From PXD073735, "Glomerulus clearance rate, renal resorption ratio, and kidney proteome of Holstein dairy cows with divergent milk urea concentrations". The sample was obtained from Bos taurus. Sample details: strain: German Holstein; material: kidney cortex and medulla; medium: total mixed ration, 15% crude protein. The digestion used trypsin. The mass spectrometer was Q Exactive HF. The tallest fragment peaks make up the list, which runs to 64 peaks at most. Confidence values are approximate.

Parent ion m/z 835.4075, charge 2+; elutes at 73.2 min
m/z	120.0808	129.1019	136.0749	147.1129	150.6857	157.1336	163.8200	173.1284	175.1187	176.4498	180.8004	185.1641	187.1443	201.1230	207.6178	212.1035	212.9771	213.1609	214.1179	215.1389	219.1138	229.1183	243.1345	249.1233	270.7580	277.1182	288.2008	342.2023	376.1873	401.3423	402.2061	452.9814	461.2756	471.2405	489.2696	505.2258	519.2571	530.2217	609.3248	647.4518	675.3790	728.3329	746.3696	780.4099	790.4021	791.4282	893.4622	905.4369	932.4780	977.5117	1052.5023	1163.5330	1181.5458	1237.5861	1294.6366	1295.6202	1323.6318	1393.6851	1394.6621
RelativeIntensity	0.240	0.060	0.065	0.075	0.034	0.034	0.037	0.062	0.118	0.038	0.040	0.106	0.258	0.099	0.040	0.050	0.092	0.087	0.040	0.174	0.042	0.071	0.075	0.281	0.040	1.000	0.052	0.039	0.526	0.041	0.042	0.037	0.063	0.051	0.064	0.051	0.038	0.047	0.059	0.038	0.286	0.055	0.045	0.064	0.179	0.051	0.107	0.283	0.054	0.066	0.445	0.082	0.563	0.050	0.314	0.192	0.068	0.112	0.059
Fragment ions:
y(1) 175.1187
y(2) 288.2008
y(7) 675.3790
y(8) 790.4021
y(9) 905.4369
y(10) 1052.5023
y(11) 1181.5458
y(12) 1294.6366
y(13) 1393.6851
b(2) 277.1182
b(3) 376.1873
b(4) 489.2696
y(11)-18 1163.5330
a(2) 249.1233
a(4) 461.2756
VI-28 internal 185.1641
EV-28 internal 201.1230
VI internal 213.1609
IE-28 internal 215.1389
EV internal 229.1183
IE internal 243.1345
EVI internal 342.2023
IEFD internal 505.2258
immonium F 120.0808
Shortlist:
* FEVIEFDDGSGSVLR, probability 0.99
Mods: none | Formula: C74H112N18O26 | Calculated mass: 1668.7995 Da | Precursor error: +0.6 ppm | Cleavages seen: 9 of 14 | Source protein: Receptor-type tyrosine-protein phosphatase delta (PTPRD, A0A3Q1LUB1) | Taxon: Bos taurus | Order taken from the database: F1-E2, G9-V13